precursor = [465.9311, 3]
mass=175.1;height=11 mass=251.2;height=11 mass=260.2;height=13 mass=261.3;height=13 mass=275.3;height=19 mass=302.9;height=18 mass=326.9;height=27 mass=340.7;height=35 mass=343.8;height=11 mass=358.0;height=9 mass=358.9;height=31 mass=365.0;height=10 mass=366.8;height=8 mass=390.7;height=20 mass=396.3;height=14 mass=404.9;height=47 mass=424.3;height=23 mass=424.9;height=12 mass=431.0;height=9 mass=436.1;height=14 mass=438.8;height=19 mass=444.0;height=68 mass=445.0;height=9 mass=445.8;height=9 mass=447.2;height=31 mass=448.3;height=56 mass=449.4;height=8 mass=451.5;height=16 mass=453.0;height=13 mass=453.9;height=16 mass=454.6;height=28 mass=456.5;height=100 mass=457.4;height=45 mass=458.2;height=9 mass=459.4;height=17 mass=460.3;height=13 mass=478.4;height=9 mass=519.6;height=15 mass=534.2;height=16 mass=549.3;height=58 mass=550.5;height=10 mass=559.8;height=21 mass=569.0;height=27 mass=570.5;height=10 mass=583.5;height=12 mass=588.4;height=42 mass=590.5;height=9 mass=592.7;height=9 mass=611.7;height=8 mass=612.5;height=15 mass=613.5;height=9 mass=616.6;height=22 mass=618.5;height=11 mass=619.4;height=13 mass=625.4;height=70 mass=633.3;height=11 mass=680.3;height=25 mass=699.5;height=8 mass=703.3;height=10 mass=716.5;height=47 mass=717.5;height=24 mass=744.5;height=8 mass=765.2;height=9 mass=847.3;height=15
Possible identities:
1. IHQVAMQQTVLK (near certain, 99%)
Molecular formula: C61H106N18O17S; Theoretical neutral mass: 1394.7704 Da; Error: +0.8 ppm; Share of listed intensity explained: 35%; Cleavages seen: 6 of 11; Observed mass: 1394.771 Da
Interpreted peaks:
251.2	b2
260.2	y2
275.3	b5^2
340.7	b6^2
358.9	y6^2
404.9	b7^2
424.3	y7^2
549.3	b5
569.0	b10^2
588.4	y5
625.4	b11^2
680.3	b6
716.5	y6
717.5	y6 13C

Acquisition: Species listed for the study: Bathymodiolus thermophilus and Bathymodiolus azoricus. Conditions of this sample: material: gill tissue. Digestion was done with trypsin. Fragment tolerance: 0.5 m/z.